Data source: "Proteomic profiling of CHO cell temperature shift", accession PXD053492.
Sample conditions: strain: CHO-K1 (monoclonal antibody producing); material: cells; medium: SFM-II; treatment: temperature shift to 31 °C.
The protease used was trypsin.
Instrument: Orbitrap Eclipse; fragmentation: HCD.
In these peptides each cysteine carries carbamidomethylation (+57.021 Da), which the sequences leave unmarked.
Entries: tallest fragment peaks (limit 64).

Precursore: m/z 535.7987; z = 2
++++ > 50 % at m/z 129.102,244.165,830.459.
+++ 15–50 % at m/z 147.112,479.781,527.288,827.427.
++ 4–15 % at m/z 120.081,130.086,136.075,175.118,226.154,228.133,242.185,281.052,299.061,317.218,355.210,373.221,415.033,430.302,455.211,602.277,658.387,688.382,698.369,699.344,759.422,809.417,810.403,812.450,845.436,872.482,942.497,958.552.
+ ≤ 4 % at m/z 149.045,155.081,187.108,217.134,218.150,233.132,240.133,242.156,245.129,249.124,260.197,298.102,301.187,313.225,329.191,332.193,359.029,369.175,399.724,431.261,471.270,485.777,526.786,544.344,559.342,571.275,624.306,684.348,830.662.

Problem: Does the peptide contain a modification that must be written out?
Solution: No modification to report.

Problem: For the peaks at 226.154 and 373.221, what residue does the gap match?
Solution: For a gap of 147.067, the match is phenylalanine (F), with residue mass 147.068.

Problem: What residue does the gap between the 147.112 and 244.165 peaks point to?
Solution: The residue mass of proline (P) is 97.053, which matches the gap of 97.053.

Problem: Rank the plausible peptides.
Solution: KPFPLEDPK, probability 99%

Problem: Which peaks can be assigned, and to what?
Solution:
129.102	y1-18
244.165	y2
827.427	b7
147.112	y1
527.288	parent-17(2+)
226.154	b2
942.497	y8
455.211	internal PLED
698.369	y6
130.086	y1-17
810.403	b7-17
373.221	b3
355.210	b3-18
809.417	b7-18
120.081	imm F
845.436	y7
526.786	parent-18(2+)
Another precursor seems to contribute: LKAAEEIGIK [z=2] - b2 242.185, y2 260.197, y3 317.218, y4 430.302, y5 559.342, y6 688.382, y7 759.422, b8 812.450, y8 830.459, y9 958.552